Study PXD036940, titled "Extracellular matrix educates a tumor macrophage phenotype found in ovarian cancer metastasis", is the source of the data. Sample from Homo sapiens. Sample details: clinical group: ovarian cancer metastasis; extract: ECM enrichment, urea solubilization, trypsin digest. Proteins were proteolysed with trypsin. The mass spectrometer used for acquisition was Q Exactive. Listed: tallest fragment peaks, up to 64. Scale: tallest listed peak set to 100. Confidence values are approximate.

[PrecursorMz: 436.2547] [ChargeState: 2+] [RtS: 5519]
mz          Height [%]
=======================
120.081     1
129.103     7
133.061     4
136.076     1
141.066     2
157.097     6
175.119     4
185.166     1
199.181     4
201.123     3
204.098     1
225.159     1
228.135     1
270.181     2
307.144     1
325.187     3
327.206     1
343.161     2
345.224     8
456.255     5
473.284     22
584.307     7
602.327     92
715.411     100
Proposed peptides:
  [Carbamyl]-LLEQGLR (probable, 90%)
PTMs: carbamylation on the N-terminus
Chemical formula: C37H66N12O12
Theoretical neutral mass: 870.4923 Da
Error: +2.9 ppm
Neutral mass: 870.495 Da
Stretches of unproven order: none
Assignments:
m/z 175.119: y1
m/z 345.224: y3
m/z 473.284: y4
m/z 602.327: y5
m/z 715.411: y6
m/z 157.097: b1
m/z 270.181: b2
m/z 584.307: b5
m/z 456.255: y4-NH3
m/z 129.103: a1